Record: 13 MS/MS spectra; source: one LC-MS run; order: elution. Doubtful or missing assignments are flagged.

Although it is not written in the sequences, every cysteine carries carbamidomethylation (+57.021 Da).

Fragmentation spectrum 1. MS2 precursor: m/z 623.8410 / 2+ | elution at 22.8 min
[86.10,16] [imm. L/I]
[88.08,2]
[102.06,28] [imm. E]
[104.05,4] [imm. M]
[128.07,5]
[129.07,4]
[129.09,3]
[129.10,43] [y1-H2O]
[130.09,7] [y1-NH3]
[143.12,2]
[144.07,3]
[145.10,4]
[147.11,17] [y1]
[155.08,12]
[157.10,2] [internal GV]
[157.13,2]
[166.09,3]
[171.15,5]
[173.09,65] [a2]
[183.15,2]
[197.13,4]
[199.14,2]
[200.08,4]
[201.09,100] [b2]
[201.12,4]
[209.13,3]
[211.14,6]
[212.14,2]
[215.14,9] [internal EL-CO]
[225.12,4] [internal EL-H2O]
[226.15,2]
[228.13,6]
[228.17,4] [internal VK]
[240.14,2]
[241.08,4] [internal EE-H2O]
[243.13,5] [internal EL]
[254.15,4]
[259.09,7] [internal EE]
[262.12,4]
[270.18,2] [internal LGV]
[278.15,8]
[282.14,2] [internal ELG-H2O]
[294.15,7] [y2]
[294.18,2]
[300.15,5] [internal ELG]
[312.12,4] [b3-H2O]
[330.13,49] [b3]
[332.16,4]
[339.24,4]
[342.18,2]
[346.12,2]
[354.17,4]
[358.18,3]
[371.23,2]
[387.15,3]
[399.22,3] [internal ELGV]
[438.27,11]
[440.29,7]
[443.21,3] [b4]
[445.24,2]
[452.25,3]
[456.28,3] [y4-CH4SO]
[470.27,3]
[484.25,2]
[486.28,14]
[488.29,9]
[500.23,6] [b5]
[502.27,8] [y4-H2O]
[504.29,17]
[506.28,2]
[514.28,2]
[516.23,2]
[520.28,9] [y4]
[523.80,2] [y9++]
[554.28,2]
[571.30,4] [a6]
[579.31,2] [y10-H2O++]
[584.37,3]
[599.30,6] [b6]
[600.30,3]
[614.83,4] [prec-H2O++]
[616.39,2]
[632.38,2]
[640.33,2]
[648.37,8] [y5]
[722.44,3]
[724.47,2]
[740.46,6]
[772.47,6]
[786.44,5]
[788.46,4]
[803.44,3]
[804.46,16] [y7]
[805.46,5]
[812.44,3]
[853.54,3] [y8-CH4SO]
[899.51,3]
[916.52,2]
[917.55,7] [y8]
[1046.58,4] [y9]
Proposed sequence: AEELGVKP[Oxidation]LM[Oxidation]K - fair

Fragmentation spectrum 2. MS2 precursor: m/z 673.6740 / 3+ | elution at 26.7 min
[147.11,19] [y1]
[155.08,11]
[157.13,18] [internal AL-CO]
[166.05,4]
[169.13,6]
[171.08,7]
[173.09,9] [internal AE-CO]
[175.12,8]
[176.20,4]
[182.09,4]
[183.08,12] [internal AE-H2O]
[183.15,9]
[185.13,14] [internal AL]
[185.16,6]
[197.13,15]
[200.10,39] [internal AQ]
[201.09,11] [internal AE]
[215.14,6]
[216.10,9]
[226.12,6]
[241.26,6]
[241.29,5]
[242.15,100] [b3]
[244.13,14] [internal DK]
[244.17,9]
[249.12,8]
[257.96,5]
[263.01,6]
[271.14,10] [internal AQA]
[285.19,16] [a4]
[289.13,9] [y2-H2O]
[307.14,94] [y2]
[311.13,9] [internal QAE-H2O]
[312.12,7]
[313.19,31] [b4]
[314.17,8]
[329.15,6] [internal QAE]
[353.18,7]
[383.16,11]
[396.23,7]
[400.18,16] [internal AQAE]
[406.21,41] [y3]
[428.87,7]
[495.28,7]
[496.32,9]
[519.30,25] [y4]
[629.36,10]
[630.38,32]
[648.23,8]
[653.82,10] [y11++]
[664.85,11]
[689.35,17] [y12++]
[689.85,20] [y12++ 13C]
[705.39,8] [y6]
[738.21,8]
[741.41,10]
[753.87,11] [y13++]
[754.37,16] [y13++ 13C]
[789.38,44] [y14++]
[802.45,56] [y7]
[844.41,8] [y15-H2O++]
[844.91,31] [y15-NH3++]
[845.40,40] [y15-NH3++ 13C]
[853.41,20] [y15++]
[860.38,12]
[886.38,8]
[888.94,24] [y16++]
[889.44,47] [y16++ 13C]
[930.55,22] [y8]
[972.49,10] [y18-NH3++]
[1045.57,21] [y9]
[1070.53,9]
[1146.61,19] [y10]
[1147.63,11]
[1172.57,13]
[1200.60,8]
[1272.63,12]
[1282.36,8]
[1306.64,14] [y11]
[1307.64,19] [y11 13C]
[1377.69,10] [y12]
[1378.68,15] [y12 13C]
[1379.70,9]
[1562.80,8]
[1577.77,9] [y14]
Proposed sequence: GALAQAEACTDKPSVLVCK selected as M+1 - firm
Cleavages seen: 15 of 18
Order not fixed by the main ion series: G1-L3, S14-V15

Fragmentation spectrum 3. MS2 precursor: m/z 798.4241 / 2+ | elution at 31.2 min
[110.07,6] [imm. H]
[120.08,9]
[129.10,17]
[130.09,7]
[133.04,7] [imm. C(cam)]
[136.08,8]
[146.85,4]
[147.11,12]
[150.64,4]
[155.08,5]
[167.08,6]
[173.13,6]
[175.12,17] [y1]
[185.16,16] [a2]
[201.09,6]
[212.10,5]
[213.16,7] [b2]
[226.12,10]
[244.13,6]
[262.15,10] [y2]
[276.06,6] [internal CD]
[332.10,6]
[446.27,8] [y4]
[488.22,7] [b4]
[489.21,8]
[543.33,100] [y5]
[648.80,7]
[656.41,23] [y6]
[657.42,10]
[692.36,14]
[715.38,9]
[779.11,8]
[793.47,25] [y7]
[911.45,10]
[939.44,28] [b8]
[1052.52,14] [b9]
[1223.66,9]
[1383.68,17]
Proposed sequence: IVCDSNLHIPLASR selected as M+1 - firm
Cleavages seen: 8 of 13
Order not fixed by the main ion series: I1-V2, C3-D4, S5-L7, L11-A12

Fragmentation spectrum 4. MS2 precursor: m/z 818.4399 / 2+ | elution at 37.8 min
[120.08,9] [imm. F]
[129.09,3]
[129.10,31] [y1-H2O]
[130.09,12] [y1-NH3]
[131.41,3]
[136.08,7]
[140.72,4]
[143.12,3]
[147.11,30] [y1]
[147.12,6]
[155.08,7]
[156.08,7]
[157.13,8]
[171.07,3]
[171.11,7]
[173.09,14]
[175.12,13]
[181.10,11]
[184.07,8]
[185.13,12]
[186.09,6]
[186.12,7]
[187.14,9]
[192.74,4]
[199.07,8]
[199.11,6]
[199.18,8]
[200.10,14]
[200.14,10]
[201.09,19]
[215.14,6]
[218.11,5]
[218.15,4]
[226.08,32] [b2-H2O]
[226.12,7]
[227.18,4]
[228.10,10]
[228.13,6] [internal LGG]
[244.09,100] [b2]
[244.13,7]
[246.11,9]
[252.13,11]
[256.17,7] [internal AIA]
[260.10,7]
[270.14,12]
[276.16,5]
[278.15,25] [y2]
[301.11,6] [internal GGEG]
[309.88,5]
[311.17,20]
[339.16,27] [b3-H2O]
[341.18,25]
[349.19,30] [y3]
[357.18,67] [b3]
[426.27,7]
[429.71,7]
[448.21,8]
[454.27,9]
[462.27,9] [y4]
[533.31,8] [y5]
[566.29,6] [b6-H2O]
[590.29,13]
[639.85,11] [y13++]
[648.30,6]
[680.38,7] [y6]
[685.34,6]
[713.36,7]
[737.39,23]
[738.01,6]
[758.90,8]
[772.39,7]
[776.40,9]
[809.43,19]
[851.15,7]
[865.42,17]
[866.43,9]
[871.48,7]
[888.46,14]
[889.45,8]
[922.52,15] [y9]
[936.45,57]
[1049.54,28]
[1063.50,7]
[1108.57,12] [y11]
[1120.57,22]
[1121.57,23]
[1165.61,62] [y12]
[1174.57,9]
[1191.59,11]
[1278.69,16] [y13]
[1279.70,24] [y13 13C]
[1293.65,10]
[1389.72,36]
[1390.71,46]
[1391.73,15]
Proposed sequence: ENLLGGEGKGFAIAMK selected as M+1 - firm
Cleavages seen: 11 of 15
Order not fixed by the main ion series: E1-N2, G6-E7, G8-G10

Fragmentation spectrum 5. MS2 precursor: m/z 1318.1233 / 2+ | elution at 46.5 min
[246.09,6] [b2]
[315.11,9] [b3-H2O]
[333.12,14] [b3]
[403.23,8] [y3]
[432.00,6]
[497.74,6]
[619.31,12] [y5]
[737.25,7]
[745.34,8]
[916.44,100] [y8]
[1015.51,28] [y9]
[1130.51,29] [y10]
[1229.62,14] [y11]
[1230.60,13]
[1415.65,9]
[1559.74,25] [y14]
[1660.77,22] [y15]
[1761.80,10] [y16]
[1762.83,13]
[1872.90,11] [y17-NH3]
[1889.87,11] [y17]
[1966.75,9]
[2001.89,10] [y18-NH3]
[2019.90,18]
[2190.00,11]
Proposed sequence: MNSIGIEQTTGSWVDVPAETDEVR selected as M+1 - firm
Cleavages seen: 12 of 23
Order not fixed by the main ion series: M1-N2, I4-E7, G11-W13, P17-E19, T20-D21, E22-R24

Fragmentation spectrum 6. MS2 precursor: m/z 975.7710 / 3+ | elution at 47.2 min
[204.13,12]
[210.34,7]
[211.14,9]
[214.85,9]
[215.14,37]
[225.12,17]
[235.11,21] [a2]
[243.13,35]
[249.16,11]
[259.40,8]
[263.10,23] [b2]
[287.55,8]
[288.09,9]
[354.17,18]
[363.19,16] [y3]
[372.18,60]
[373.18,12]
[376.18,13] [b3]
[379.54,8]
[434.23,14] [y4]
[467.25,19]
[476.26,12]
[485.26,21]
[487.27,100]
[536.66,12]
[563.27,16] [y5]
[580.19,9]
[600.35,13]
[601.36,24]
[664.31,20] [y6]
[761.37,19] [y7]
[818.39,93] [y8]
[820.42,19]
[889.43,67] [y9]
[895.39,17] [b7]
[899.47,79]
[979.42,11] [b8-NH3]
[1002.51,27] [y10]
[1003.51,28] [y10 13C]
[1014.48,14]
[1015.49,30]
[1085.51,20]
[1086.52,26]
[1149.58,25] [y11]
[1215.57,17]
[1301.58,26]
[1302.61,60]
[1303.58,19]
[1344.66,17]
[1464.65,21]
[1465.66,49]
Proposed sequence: DFIQNNYTQYDGDEAFLAGPTEATDK selected as M+2 - good
Cleavages seen: 12 of 25
Order not fixed by the main ion series: D1-F2, Q4-Y7, T8-A15, T24-K26

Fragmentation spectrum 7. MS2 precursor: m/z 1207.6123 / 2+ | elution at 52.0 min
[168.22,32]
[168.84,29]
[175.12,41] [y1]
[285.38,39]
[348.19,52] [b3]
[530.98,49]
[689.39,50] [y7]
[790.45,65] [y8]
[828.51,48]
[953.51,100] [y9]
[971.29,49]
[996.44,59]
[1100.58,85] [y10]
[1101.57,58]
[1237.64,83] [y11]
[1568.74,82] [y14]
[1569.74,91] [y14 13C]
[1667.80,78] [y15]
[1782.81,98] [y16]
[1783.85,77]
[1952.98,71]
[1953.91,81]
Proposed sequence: LAYLGLDVSEDHFYTSALATAR selected as M+1 - good
Cleavages seen: 10 of 21
Order not fixed by the main ion series: L1-Y3, L4-L6, S9-D11, S16-A21

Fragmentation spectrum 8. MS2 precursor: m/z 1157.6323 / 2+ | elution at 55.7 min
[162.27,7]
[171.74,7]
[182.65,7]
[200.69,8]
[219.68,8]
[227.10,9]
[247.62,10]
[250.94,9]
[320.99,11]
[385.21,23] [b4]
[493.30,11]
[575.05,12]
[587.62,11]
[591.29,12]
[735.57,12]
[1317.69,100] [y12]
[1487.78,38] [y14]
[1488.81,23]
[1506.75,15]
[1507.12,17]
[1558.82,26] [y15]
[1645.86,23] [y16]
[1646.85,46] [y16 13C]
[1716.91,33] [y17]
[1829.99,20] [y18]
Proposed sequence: VGDLVIASAGLPFGIQGNTNTIR selected as M+1 - good
Cleavages seen: 7 of 22
Order not fixed by the main ion series: V1-L4, G10-L11, P12-R23

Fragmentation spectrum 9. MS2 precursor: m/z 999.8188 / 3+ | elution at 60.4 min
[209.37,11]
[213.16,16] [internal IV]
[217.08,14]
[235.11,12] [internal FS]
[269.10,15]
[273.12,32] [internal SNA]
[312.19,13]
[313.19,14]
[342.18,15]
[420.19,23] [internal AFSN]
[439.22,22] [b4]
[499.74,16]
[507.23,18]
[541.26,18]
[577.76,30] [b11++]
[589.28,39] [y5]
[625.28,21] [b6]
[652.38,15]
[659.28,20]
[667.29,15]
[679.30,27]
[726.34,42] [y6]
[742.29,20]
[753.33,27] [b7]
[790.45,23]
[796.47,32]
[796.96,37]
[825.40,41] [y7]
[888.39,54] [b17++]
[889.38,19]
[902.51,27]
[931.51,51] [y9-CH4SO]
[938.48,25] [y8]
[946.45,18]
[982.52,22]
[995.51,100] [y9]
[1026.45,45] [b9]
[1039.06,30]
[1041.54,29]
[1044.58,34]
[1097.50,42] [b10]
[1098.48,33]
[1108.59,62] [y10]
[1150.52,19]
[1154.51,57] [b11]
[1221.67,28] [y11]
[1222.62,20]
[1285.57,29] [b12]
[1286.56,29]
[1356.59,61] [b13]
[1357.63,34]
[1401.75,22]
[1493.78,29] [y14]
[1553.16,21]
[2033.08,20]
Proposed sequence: AVMHDAQCLAGMAFSNALLGIVHSM[Oxidation]AHK selected as M+1 - fair; AVMHDAQCLAGMAFSNALLGIVHSMAH[Oxidation]K selected as M+1 - speculative
Localization is not certain.

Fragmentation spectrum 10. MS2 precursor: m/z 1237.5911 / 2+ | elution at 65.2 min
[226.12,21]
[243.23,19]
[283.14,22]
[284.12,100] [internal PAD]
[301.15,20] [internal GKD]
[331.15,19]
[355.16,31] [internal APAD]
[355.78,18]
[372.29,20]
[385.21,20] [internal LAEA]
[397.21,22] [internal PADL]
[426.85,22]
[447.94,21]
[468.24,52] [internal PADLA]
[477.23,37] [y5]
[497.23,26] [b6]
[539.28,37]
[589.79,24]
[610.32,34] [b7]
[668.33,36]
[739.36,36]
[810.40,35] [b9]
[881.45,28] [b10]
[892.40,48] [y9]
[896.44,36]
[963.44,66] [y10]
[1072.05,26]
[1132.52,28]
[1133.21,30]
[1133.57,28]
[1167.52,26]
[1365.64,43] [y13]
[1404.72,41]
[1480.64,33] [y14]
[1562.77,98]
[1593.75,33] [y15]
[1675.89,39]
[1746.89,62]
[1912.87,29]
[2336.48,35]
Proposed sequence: AAAPADLAEAIDAW[Dioxidation]IAGKDDGDASK - tentative

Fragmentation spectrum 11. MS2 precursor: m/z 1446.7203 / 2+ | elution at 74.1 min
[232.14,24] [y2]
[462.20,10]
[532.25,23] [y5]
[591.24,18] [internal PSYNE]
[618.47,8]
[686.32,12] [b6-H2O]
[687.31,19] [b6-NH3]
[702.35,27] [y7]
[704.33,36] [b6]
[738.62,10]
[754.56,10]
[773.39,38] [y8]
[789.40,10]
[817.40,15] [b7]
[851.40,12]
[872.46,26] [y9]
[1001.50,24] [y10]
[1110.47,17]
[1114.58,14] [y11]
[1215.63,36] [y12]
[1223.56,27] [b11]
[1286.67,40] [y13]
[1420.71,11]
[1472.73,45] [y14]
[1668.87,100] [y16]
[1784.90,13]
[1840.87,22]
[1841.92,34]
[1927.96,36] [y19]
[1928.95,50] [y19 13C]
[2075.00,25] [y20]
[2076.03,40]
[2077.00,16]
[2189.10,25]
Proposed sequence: IPSYNELFSGDPVWATLEVAGLGQDGR selected as M+1 - firm
Cleavages seen: 14 of 26
Order not fixed by the main ion series: I1-E6, S9-D11, P12-V13, G21-L22, G23-D25, G26-R27

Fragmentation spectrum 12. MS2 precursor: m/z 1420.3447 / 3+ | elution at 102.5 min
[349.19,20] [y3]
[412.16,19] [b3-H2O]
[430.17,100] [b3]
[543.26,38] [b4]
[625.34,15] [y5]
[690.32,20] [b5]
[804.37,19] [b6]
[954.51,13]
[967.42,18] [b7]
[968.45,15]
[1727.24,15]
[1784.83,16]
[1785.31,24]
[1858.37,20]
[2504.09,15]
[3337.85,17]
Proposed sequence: EYHLFNYYGSPDADRITIAMGSITDTIEETIDYLMAK selected as M+2 - tentative

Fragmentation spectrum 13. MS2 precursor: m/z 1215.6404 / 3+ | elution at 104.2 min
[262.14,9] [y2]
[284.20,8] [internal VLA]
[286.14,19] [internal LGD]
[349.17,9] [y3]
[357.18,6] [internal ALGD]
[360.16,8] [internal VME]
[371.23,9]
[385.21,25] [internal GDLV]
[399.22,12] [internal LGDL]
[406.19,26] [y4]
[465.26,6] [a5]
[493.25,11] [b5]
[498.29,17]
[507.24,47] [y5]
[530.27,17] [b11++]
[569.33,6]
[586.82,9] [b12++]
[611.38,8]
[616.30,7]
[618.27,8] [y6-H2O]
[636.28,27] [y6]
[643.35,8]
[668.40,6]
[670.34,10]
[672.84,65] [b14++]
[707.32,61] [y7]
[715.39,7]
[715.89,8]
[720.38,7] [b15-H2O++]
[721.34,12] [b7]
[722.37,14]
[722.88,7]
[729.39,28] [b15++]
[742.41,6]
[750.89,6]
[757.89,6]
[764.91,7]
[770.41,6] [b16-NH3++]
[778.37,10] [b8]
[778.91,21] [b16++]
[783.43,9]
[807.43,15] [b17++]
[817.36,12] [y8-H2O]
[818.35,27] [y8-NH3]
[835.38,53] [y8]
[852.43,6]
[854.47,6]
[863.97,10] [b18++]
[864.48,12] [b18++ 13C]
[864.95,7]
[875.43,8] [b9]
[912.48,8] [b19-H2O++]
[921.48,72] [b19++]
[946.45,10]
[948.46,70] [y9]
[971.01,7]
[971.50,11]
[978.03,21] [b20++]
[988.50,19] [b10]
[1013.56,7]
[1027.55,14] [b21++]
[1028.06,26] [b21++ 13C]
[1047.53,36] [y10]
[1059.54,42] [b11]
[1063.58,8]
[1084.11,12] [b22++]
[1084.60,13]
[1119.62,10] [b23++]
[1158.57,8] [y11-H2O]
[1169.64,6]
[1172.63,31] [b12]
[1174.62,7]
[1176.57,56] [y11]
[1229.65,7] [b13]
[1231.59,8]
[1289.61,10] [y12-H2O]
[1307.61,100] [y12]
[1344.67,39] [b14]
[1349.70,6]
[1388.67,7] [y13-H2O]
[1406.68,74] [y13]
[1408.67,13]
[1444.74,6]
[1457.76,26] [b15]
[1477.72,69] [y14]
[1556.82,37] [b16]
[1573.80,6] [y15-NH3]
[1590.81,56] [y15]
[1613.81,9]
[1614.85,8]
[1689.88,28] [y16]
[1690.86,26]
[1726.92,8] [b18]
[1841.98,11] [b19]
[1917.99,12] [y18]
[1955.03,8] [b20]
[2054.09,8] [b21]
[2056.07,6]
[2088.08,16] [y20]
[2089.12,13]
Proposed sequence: LGANHPMGPLALGDLVGLDIVLAVMEVLQAETGSDK selected as M+1 - firm
Cleavages seen: 29 of 35
Order not fixed by the main ion series: L1-H5, P6-M7, D35-K36

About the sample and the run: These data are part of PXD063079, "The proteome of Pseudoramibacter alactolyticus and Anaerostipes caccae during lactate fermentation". The study covers Anaerostipes caccae and Pseudoramibacter alactolyticus. Sample details: material: cells; time: mid-exponential phase. The digesting enzyme was trypsin. The spectra come from Q Exactive, and fragmentation was by HCD.